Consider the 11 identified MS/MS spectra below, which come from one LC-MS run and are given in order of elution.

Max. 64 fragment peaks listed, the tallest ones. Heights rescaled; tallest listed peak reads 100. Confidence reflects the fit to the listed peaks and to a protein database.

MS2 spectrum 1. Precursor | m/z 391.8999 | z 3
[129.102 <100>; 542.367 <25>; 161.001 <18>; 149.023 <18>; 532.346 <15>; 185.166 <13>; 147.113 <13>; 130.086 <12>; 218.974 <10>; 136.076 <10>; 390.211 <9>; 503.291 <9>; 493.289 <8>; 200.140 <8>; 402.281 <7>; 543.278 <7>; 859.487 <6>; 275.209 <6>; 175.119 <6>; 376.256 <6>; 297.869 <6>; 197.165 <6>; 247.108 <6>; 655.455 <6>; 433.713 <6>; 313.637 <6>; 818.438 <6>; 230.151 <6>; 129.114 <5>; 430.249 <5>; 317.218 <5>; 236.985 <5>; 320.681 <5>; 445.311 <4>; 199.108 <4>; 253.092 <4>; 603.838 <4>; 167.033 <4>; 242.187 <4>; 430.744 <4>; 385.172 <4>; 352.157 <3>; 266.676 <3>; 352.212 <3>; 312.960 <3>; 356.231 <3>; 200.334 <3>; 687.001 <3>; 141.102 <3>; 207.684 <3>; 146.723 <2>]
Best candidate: KVEEGVSGLKK
Chance of being right: 0.90
Share of listed intensity explained: 37%
Ion assignments:
129.102 → y1-H2O+
532.346 → y5+
147.113 → y1+
130.086 → y1-NH3+
543.278 → b5+
275.209 → y2+
445.311 → y4+
266.676 → y5++

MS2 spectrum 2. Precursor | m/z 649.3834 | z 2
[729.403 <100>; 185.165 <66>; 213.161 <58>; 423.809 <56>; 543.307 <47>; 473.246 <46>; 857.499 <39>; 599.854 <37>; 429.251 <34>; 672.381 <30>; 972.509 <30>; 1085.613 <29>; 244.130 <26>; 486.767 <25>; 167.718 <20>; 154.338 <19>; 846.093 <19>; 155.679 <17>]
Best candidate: VLLDKGAKPNSR
Chance of being right: 0.99
Share of listed intensity explained: 81%
Ion assignments:
729.403 → y7+
185.165 → a2+
213.161 → b2+
543.307 → y10++
473.246 → y4+
857.499 → y8+
599.854 → y11++
429.251 → y8++
672.381 → y6+
972.509 → y9+
1085.613 → y10+
244.130 → int. DK
486.767 → y9++

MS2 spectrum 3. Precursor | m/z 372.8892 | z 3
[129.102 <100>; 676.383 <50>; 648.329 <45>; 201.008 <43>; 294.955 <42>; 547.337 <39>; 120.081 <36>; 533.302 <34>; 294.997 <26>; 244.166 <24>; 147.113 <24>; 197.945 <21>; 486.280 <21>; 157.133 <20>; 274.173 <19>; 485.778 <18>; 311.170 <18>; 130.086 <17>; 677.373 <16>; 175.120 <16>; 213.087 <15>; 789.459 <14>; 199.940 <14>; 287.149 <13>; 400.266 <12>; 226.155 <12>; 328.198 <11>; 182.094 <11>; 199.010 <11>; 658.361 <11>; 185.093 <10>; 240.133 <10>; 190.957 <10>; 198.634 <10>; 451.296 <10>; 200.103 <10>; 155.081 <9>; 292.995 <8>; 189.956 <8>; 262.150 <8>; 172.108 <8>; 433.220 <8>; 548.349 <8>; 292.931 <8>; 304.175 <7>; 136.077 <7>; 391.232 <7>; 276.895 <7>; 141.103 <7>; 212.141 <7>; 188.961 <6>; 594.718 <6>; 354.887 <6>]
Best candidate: KQAIEFRPK
Chance of being right: 0.99
Share of listed intensity explained: 48%
Ion assignments:
129.102 → y1-H2O+
676.383 → y5+
547.337 → y4+
120.081 → b2-H2O++
244.166 → y2+
147.113 → y1+
486.280 → b8++ isotope
274.173 → y4++
485.778 → b8++
311.170 → b3-NH3+
130.086 → y1-NH3+
789.459 → y6+
400.266 → y3+
226.155 → y2-H2O+
328.198 → b3+
658.361 → y5-H2O+
240.133 → b2-NH3+
433.220 → int. EFR
212.141 → b4-H2O++

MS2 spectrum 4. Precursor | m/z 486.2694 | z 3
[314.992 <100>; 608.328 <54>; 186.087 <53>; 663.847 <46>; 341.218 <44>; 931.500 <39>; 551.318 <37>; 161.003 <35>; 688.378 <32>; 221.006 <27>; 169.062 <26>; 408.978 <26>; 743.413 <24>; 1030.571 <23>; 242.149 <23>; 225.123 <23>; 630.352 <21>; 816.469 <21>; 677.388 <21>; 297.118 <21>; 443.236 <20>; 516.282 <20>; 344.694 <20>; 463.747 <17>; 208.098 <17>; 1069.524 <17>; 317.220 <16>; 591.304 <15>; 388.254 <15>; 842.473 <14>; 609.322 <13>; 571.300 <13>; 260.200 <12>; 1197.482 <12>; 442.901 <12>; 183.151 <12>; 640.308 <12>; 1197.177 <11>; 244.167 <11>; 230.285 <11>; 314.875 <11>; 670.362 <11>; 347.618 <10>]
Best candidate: LQGQVDKHYAGLK
Chance of being right: 0.99
Share of listed intensity explained: 38%
Ion assignments:
608.328 → y11++
663.847 → y12-NH3++
931.500 → y8+
551.318 → y5+
688.378 → y6+
1030.571 → y9+
242.149 → b2+
225.123 → b2-NH3+
816.469 → y7+
344.694 → y6++
1069.524 → b9+
317.220 → y3+
388.254 → y4+
571.300 → y10-NH3++
260.200 → y2+

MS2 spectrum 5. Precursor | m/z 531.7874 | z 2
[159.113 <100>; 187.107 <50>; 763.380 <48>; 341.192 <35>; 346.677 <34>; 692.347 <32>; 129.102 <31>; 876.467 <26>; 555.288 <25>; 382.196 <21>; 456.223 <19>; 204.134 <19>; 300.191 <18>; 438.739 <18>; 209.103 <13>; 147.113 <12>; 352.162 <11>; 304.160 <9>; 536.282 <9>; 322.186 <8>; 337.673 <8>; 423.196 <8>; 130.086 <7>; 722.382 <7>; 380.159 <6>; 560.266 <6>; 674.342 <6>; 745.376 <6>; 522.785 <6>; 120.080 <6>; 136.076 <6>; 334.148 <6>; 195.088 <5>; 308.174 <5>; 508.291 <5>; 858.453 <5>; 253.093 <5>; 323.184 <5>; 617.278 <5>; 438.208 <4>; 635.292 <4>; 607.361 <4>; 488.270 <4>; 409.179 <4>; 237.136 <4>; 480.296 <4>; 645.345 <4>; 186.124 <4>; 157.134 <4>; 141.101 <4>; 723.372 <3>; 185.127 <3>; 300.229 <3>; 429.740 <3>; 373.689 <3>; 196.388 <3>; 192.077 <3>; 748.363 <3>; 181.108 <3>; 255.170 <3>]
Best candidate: VSLAVTDTEK
Chance of being right: 0.90
Share of listed intensity explained: 60%
Ion assignments:
159.113 → a2+
187.107 → b2+
763.380 → y7+
346.677 → y6++
692.347 → y6+
129.102 → y1-H2O+
876.467 → y8+
382.196 → y7++
300.191 → b3+
438.739 → y8++
147.113 → y1+
337.673 → y6-H2O++
130.086 → y1-NH3+
674.342 → y6-H2O+
745.376 → y7-H2O+
522.785 → prec-H2O++
858.453 → y8-H2O+
157.134 → int. LA-CO
185.127 → int. LA

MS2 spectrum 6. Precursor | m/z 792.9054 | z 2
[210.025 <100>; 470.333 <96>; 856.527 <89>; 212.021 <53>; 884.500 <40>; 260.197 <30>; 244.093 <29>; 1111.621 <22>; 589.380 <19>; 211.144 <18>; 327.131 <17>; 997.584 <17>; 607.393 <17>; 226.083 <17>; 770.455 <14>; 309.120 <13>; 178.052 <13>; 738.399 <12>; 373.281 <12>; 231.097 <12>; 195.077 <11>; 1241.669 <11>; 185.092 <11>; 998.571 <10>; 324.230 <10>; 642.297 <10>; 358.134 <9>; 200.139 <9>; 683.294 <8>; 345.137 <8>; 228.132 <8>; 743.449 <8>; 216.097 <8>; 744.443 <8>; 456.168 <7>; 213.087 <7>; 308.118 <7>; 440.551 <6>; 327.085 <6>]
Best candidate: ETNENINYHPLIK
Chance of being right: 0.99
Share of listed intensity explained: 41%
Ion assignments:
470.333 → y4+
884.500 → y7+
260.197 → y2+
1111.621 → y9+
327.131 → b3-H2O+
997.584 → y8+
607.393 → y5+
770.455 → y6+
373.281 → y3+
231.097 → b2+
324.230 → int. PLI
358.134 → int. NEN
683.294 → b6-H2O+
345.137 → b3+
456.168 → b4-H2O+
213.087 → b2-H2O+

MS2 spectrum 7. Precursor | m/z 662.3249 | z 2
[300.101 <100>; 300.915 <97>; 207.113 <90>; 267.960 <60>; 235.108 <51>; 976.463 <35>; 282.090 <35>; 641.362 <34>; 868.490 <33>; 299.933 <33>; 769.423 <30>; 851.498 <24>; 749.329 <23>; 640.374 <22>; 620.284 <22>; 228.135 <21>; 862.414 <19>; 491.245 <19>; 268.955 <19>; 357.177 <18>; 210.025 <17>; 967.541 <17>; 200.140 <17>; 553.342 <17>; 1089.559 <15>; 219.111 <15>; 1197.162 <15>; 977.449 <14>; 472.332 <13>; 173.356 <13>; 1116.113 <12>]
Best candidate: SFINIEEENTK
Chance of being right: 0.99
Share of listed intensity explained: 27%
Ion assignments:
207.113 → a2+
235.108 → b2+
976.463 → y8+
749.329 → y6+
620.284 → y5+
862.414 → y7+
491.245 → y4+
Looks chimeric with: LDQVVESPAIPR (2+, m/z 662.37): b3+ 357.177, y5+ 553.342, y6+ 640.374, y7+ 769.423, y8+ 868.490

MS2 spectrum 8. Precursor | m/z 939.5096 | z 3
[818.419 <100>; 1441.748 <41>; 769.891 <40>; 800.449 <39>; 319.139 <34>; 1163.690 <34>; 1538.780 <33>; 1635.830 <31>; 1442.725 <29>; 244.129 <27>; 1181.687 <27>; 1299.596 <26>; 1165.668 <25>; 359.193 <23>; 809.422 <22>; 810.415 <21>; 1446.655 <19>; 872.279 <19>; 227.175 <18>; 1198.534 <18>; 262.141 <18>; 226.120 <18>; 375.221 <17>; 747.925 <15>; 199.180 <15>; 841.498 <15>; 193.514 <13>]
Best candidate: LLDKINEIKNPPPANSGNTPNTLLDK
Chance of being right: 0.90
Share of listed intensity explained: 57%
Ion assignments:
818.419 → y16++
769.891 → y15++
800.449 → y7+
1163.690 → b10-H2O+
1538.780 → y15+
1635.830 → y16+
244.129 → y2-H2O+
1181.687 → b10+
809.422 → y16-H2O++
227.175 → b2+
262.141 → y2+
375.221 → y3+
199.180 → a2+
Looks chimeric with: GNFLFTSESVNEGHPDK (2+, m/z 939.44): b3+ 319.139, y3+ 359.193, y11+ 1198.534, y13+ 1446.655

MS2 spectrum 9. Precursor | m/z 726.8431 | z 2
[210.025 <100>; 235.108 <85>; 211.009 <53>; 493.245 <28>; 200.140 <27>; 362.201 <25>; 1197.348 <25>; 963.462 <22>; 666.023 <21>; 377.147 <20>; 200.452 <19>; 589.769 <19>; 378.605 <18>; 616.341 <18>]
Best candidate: DFNINENIMTNK
Chance of being right: 0.90
Share of listed intensity explained: 37%
Ion assignments:
235.108 → a2+
493.245 → y4+
362.201 → y3+
963.462 → y8+
377.147 → b3+

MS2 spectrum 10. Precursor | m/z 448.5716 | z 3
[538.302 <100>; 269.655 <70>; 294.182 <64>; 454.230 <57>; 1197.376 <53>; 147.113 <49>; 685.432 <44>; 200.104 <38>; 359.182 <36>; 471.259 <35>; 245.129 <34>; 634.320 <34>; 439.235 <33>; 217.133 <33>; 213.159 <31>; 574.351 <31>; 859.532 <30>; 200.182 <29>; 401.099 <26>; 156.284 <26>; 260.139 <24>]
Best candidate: KLDNYTAPFFK
Chance of being right: 0.99
Share of listed intensity explained: 58%
Ion assignments:
538.302 → y4+
269.655 → y4++
294.182 → y2+
454.230 → b4-NH3+
147.113 → y1+
359.182 → b6-H2O++
471.259 → b4+
245.129 → int. PF
634.320 → b5+
217.133 → int. PF-CO

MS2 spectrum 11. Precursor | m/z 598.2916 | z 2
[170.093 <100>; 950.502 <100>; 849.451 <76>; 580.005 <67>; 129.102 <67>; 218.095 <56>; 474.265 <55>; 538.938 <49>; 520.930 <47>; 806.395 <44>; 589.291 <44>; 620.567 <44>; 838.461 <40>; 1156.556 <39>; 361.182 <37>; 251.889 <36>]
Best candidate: NMTFLDLGER
Chance of being right: 0.99
Share of listed intensity explained: 41%
Ion assignments:
950.502 → y8+
849.451 → y7+
218.095 → a2+
474.265 → y4+
589.291 → y5+
361.182 → y3+

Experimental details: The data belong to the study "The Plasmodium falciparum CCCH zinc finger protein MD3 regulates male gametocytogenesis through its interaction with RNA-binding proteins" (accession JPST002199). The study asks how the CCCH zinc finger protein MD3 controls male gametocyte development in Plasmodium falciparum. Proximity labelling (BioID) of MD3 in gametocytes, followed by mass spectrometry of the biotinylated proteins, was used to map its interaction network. Recorded for this sample: organism: Plasmodium falciparum. Cleaved with trypsin. Precursors were fragmented using HCD.